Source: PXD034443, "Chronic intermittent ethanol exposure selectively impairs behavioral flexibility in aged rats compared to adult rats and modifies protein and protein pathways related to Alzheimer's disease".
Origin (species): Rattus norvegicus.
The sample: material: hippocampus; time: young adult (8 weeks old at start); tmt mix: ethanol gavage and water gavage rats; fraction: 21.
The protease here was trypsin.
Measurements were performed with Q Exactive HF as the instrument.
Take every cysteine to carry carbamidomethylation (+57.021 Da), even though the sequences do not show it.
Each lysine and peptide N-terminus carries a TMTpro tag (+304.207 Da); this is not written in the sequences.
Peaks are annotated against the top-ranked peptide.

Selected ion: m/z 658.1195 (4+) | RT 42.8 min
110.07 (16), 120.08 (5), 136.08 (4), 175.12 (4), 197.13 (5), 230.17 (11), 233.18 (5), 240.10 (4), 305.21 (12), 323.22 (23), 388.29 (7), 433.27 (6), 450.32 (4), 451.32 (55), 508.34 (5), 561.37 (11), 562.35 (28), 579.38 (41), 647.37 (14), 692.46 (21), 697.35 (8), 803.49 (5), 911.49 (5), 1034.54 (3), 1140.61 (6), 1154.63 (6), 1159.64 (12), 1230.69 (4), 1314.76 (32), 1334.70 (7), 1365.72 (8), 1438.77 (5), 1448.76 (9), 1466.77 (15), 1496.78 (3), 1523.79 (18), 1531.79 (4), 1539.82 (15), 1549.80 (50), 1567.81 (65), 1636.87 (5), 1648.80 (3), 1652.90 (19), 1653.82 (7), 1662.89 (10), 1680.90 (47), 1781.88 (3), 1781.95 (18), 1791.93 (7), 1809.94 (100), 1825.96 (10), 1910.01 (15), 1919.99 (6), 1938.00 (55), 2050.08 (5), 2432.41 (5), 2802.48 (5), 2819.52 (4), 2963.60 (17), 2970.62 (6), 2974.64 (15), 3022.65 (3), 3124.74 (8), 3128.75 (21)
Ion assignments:
- y1, 451.32
- y2, 579.38
- y3, 692.46
- b1, 433.27
- b3, 647.37
- b7, 1140.61
- b9, 1365.72
- b10, 1466.77
- b11, 1567.81
- b12, 1680.90
- b13, 1809.94
- b14, 1938.00
- y2-H2O, 561.37
- y2-NH3, 562.35
- y4-NH3, 803.49
- b10-H2O, 1448.76
- b11-H2O, 1549.80
- b12-H2O, 1662.89
- b13-H2O, 1791.93
- b14-H2O, 1919.99
- a10, 1438.77
- a11, 1539.82
- a12, 1652.90
- a13, 1781.95
- a14, 1910.01
- immonium H, 110.07
- whole tag, 305.21
Suggested sequence: QVDEHARPQTTLEQLQK
Match confidence: very strong
Formula: C101[13C]14H191N29[15N]4O36; Calculated monoisotopic mass: 2628.4481 Da; Precursor mass error: +0.3 ppm; Matched intensity: 69%; Organism: Rattus norvegicus; Cleavage: one end was not made by the enzyme; Residues whose order the peaks leave open: V2-D3, E4-R7, P8-Q9